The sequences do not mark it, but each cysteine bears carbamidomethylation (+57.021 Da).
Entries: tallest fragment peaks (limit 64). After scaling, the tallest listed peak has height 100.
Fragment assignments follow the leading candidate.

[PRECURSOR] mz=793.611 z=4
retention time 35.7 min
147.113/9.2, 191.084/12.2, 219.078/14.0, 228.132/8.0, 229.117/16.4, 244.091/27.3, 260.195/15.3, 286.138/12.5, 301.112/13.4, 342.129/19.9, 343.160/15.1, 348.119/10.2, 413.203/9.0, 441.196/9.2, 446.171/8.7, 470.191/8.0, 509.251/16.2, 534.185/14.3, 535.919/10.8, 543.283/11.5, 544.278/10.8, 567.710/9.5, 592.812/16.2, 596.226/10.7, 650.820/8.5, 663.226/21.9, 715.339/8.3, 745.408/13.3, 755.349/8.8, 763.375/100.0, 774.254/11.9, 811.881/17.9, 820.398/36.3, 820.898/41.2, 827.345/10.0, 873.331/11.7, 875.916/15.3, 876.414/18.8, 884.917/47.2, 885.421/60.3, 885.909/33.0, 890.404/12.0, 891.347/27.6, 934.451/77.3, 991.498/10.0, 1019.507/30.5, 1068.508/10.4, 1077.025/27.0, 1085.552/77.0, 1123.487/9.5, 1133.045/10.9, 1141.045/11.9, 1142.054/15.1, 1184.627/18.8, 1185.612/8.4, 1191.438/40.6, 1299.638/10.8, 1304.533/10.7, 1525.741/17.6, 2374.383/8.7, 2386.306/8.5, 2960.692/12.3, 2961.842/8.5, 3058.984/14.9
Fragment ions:
ion	m/z
y1	147.113
y2	260.195
y6	745.408
y9	1085.552
y9++	543.283
y10	1184.627
y10++	592.812
y11	1299.638
y13	1525.741
y13++	763.375
y13+++	509.251
y14++	820.398
y15++	884.917
y16++	934.451
y18++	1019.507
y19++	1077.025
y20++	1141.045
b2	219.078
b3	348.119
b5	534.185
b6	663.226
b8	891.347
b11	1191.438
b12	1304.533
y14-NH3++	811.881
y15-H2O++	875.916
y15-NH3++	876.414
y19-NH3++	1068.508
b7-H2O	774.254
b8-H2O	873.331
a2	191.084
int. VQ	228.132
int. EV	229.117
int. QD	244.091
int. DGI	286.138
int. QDG	301.112
int. PED	342.129
int. VQD	343.160
int. PEDV	441.196
y14++ 13C	820.898
y15++ 13C	885.421
Sequence: M[+15.9949]AEGEEEVQDGIVENPEDVPQDERAEIK, probability 0.99
Intensity explained: 80%; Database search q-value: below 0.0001; From protein: Tetratricopeptide SHNi-TPR domain-containing protein (nasp-2, O17687); Location: 210-237; Neutral mass: 3170.415 Da

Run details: The origin of the sample is Caenorhabditis elegans. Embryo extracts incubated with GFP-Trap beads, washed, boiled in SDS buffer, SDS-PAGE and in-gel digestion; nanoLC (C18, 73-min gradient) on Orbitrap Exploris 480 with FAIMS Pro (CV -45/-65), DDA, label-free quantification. Sample conditions: material: embryos; treatment: heat stress (26 °C); extract: GFP-Trap immunoprecipitation. The proteins underwent trypsin digestion. The mass spectrometer used was Orbitrap Exploris 480, with HCD as the fragmentation method.